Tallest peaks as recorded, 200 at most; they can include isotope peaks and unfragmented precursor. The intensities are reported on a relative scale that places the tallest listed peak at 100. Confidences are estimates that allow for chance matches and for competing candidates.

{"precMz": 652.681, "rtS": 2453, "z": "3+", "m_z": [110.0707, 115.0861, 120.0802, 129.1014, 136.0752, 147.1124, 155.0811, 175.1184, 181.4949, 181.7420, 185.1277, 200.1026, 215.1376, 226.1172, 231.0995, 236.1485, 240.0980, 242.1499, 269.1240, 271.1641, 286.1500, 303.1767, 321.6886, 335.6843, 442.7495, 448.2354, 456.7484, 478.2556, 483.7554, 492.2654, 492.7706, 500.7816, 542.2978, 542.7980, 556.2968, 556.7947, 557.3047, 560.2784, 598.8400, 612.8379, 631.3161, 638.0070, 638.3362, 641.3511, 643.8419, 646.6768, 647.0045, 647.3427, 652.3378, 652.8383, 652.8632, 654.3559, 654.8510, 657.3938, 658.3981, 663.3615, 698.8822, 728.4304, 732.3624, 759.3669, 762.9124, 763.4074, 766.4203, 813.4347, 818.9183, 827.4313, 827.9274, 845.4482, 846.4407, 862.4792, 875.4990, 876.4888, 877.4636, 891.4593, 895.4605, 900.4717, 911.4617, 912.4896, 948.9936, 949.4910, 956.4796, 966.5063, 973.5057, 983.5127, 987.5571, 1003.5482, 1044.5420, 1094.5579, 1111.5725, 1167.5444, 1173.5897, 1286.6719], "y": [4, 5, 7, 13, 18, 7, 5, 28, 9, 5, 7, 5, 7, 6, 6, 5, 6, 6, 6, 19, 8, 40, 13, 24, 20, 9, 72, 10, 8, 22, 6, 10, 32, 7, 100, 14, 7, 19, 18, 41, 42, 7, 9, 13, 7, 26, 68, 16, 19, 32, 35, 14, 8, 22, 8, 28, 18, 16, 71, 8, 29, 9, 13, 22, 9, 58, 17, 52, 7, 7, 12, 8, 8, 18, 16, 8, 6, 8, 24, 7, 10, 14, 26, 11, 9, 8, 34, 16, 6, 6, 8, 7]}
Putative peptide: RRVEELEAQLTAQEQR
Conf.: high
Monoisotopic mass: 1955.0185 Da
Matched intensity: 67%
Bond coverage: 13 of 15
From protein: Uncharacterized protein (TGME49_265840, S8G7H9)
Measured neutral mass: 1955.021 Da
Stretches of unproven order: R2-E4
Explained peaks: 556.2968 is b9^2, 456.7484 is b7^2, 732.3624 is y6, 647.0045 is prec-NH3^3, 827.4313 is b14^2, 845.4482 is y7, 631.3161 is y5, 612.8379 is b10^2, 303.1767 is y2, 1044.5420 is y9, 762.9124 is b13^2, 663.3615 is b11^2, 175.1184 is y1, 973.5057 is y8, 646.6768 is prec-H2O^3, 335.6843 is b5^2, 492.2654 is b8^2, 560.2784 is y4, 271.1641 is b4^2, 698.8822 is b12^2, 891.4593 is b15^2, 827.9274 is b14^2 13C, 895.4605 is b7-NH3, 647.3427 is prec-NH3^3 13C, 1094.5579 is b9-NH3, 654.3559 is b11-H2O^2, 966.5063 is b8-NH3, 556.7947 is b9^2 13C, 766.4203 is b6-NH3, 478.2556 is y8-H2O^2, 956.4796 is y8-NH3, 448.2354 is b7-NH3^2, 818.9183 is b14-NH3^2, 763.4074 is b13^2 13C, 912.4896 is b7, 1173.5897 is y10, 900.4717 is y15^2, 286.1500 is y2-NH3, 483.7554 is b8-NH3^2, 1286.6719 is y11, 215.1376 is LT internal, 643.8419 is y11^2, 492.7706 is b8^2 13C, 242.1499 is QL internal, 200.1026 is AQ internal

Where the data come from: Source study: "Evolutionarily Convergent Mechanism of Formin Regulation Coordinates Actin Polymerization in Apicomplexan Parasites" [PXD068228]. Sampled organism(s): Toxoplasma gondii ME49. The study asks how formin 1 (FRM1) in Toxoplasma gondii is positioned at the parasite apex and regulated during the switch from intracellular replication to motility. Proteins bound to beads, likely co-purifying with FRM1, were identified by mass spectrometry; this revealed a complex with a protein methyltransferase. Conditions of this sample: strain: ME49; extract: in-gel tryptic digest. Proteins were digested with trypsin. The instrument in this experiment was Orbitrap Eclipse.